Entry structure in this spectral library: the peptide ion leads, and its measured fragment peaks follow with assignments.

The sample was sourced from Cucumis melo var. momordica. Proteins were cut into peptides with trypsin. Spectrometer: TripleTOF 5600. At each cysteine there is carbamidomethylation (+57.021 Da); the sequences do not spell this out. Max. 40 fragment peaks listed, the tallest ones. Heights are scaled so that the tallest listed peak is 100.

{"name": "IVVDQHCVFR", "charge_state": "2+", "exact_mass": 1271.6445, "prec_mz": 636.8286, "Mz": [102.057, 110.073, 120.081, 129.104, 130.080, 136.076, 143.117, 171.113, 175.119, 185.165, 186.127, 213.160, 226.103, 244.167, 272.164, 310.139, 343.171, 424.213, 545.301, 580.286, 581.287, 619.276, 628.321, 687.327, 718.346, 734.326, 825.396, 846.410, 852.409, 878.361, 903.444, 952.421, 961.434, 961.439, 1001.537, 1043.474, 1060.502, 1150.518, 1167.554, 1272.652], "intensity": [3, 4, 5, 5, 4, 6, 4, 4, 6, 13, 4, 18, 3, 5, 10, 3, 3, 3, 4, 4, 9, 3, 6, 4, 16, 4, 3, 14, 4, 7, 4, 3, 32, 4, 4, 4, 51, 6, 10, 100], "label": ["", "H immonium", "F immonium", "", "", "", "", "", "y1", "a2", "", "b2", "", "", "", "", "", "", "", "y9++", "y4", "", "precursor-NH3++", "", "y5", "", "", "y6", "b7", "", "", "", "y7", "", "", "y8-NH3", "y8", "", "", "precursor"]}
How sure: 99%